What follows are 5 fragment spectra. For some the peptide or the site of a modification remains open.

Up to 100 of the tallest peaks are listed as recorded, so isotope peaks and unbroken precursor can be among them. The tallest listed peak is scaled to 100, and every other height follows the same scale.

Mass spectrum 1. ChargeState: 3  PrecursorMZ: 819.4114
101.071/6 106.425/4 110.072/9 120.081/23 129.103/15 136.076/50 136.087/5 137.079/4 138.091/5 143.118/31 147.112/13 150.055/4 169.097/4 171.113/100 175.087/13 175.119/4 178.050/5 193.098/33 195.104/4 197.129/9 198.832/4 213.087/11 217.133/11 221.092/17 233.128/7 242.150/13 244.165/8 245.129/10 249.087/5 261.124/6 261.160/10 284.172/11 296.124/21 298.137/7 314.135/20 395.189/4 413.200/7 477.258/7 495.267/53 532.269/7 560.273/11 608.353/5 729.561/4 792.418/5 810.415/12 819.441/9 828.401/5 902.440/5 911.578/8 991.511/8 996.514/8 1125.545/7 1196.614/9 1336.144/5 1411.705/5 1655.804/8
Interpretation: VAAPDTVFPFSQAESVW(+15.99)LPNHK
Reliability: 90%
Chemical formula: C114H166N28O33 | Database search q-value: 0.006
Labelled peaks: [(101.07, "immonium Q"), (110.07, "immonium H"), (120.08, "immonium F"), (129.10, "y1-H2O"), (143.12, "a2"), (147.11, "y1"), (169.10, "AP internal"), (171.11, "b2"), (213.09, "PD internal"), (217.13, "FP-CO internal"), (242.15, "b3"), (245.13, "FP internal"), (284.17, "y2"), (296.12, "PDT-H2O internal"), (314.14, "PDT internal"), (413.20, "PDTV internal"), (477.26, "y4-H2O"), (495.27, "y4"), (560.27, "PDTVF internal"), (608.35, "y5"), (810.42, "y6"), (828.40, "y14 2+"), (996.51, "y8"), (1196.61, "y10"), (1411.71, "y12"), (1655.80, "y14")]

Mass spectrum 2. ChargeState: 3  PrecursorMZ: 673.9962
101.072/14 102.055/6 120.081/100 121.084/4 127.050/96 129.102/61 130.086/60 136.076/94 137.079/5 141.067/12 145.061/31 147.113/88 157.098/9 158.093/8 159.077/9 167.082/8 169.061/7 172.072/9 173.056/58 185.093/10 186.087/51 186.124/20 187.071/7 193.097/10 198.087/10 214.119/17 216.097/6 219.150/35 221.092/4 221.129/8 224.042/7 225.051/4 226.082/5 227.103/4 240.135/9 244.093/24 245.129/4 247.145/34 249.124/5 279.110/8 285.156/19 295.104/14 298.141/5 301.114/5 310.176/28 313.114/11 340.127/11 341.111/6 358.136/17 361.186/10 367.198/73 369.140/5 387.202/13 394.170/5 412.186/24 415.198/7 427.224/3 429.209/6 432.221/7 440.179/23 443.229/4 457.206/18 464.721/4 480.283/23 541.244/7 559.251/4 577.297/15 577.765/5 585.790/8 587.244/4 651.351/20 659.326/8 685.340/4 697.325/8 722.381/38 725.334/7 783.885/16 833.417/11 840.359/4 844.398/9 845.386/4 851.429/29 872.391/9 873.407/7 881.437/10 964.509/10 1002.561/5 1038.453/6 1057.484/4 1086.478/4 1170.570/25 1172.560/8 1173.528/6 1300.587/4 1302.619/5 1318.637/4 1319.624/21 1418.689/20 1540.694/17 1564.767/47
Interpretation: GDANVFVFPSLEAGNIGYK plus a sodium ion in place of a proton (+21.982 Da), site not determined
Reliability: 90%
Labelled peaks: [(120.08, "immonium F"), (121.08, "immonium F M+1"), (129.10, "y1-H2O"), (130.09, "y1-NH3"), (136.08, "immonium Y"), (137.08, "immonium Y M+1"), (145.06, "a2"), (147.11, "y1"), (157.10, "PS-CO internal"), (158.09, "AN-CO internal"), (159.08, "DA-CO internal"), (167.08, "PS-H2O internal"), (172.07, "GN internal"), (173.06, "b2"), (185.09, "PS internal"), (186.09, "AN internal"), (186.12, "NV-CO internal"), (187.07, "DA internal"), (193.10, "GY-CO internal"), (214.12, "NV internal"), (216.10, "a3"), (219.15, "VF-CO internal"), (221.09, "GY internal"), (226.08, "b3-H2O"), (244.09, "b3"), (245.13, "FP internal"), (247.15, "VF internal"), (285.16, "ANV internal"), (301.11, "DAN internal"), (310.18, "y2"), (340.13, "b4-H2O"), (341.11, "b4-NH3"), (358.14, "b4"), (361.19, "NVF internal"), (367.20, "y3"), (429.21, "a5"), (432.22, "ANVF internal"), (440.18, "b5-NH3"), (457.21, "b5"), (480.28, "y4"), (577.30, "y5-NH3"), (585.79, "y11 2+"), (587.24, "b6-NH3"), (651.35, "y6"), (659.33, "y12 2+"), (722.38, "y7"), (873.41, "y8"), (1170.57, "y11"), (1540.69, "b15")]

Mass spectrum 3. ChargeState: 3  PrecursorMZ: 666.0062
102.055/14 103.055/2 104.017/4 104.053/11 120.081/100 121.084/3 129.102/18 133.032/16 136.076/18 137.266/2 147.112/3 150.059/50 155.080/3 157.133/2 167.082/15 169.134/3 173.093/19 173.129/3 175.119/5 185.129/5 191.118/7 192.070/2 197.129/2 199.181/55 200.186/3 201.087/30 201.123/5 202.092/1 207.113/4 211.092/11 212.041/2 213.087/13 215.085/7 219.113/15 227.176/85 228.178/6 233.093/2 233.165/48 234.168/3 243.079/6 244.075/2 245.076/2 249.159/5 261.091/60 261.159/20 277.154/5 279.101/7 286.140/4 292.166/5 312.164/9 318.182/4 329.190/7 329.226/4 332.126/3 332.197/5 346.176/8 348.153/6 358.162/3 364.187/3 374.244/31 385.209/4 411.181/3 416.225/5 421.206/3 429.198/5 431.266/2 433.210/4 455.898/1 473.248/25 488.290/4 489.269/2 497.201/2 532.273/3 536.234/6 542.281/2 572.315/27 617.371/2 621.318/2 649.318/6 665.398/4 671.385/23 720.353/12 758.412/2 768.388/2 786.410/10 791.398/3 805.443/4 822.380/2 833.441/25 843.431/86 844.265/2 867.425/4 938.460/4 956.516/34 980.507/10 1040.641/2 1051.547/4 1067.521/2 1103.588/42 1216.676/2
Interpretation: unidentified

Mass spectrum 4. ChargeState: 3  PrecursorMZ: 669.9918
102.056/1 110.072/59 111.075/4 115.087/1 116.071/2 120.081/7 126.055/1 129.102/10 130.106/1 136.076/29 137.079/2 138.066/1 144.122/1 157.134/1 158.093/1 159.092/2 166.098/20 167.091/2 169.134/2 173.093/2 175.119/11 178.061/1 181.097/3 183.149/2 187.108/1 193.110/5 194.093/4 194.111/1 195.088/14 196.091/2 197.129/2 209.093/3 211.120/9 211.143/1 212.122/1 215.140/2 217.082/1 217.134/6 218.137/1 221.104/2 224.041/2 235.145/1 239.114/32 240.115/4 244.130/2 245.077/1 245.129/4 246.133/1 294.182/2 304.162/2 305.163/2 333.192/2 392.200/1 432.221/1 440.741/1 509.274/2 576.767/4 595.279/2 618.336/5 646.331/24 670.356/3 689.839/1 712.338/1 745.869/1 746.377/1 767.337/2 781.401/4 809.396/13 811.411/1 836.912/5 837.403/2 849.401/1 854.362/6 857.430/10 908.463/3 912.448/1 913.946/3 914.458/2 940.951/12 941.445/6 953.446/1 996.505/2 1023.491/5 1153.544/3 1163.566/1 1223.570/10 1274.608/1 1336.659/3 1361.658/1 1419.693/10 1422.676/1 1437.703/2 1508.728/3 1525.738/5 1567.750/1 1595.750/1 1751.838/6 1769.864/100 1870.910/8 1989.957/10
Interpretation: HTPFFSN(+0.98)YRPQFYFR
Reliability: 75%
Labelled peaks: [(110.07, "immonium H"), (111.08, "immonium H M+1"), (120.08, "immonium F"), (136.08, "immonium Y"), (137.08, "immonium Y M+1"), (158.09, "y1-NH3"), (175.12, "y1"), (211.12, "a2"), (212.12, "a2 M+1"), (217.13, "PF-CO internal"), (218.14, "PF-CO internal M+1"), (221.10, "b2-H2O"), (239.11, "b2"), (240.12, "b2 M+1"), (245.13, "PF internal"), (246.13, "PF internal M+1"), (305.16, "y2-NH3"), (392.20, "PFF internal"), (646.33, "y9 2+"), (689.84, "y10 2+"), (836.91, "y12 2+"), (857.43, "y6"), (996.51, "y7-NH3"), (1274.61, "y9-NH3"), (1361.66, "y10-NH3"), (1508.73, "y11-NH3"), (1525.74, "y11"), (1751.84, "y13-H2O"), (1769.86, "y13"), (1870.91, "y14")]

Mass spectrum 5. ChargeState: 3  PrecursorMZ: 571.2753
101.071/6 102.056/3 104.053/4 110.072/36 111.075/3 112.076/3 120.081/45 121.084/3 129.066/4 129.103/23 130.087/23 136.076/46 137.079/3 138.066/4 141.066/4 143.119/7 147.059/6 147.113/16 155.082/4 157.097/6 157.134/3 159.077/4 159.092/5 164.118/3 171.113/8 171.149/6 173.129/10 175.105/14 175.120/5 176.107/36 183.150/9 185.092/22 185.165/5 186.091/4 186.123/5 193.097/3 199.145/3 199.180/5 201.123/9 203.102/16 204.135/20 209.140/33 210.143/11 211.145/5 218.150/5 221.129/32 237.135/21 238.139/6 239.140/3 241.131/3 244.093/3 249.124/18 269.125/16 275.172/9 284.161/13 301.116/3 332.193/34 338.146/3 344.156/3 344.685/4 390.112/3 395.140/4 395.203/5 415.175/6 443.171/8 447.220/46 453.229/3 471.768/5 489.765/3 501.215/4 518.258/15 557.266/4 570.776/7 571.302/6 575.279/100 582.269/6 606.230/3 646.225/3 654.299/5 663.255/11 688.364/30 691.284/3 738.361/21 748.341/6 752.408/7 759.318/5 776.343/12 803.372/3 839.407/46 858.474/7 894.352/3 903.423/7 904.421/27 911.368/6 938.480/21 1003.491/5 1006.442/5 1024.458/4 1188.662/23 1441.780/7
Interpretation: FTPGNC[+71.0371]YGLIGAN[+0.9840]GAGK
Reliability: 90%
Labelled peaks: [(101.07, "GA-CO internal"), (120.08, "immonium F"), (121.08, "immonium F M+1"), (129.07, "GA internal"), (129.10, "y1-H2O"), (130.09, "y1-NH3"), (136.08, "immonium Y"), (137.08, "immonium Y M+1"), (143.12, "GL-CO internal"), (147.11, "y1"), (155.08, "PG internal"), (171.11, "GL internal"), (186.12, "y2-H2O"), (204.14, "y2"), (221.13, "a2"), (244.09, "GAN[+0.9840] internal"), (249.12, "b2"), (269.13, "PGN internal"), (275.17, "y3"), (301.12, "GAN[+0.9840]G internal"), (332.19, "y4"), (344.69, "y8 2+"), (395.14, "C[+71.0371]YG internal"), (443.17, "PGNC[+71.0371] internal"), (447.22, "y5"), (518.26, "y6"), (575.28, "y7"), (663.26, "PGNC[+71.0371]YG internal"), (688.36, "y8"), (691.28, "b6"), (858.47, "y10"), (894.35, "b8-NH3"), (911.37, "b8"), (1006.44, "b9-H2O"), (1024.46, "b9")]

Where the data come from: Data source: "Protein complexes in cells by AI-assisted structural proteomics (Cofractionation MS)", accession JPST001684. Sample species: Bacillus subtilis subsp. subtilis str. 168. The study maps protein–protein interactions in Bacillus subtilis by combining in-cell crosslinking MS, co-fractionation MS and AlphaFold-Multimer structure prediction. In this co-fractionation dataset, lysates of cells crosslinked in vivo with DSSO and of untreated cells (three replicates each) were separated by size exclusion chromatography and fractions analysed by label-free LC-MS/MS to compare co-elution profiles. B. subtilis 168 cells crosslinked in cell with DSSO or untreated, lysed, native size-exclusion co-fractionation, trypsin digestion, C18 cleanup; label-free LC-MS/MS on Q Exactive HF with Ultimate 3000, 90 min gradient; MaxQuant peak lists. The peptides come from proteins digested with trypsin.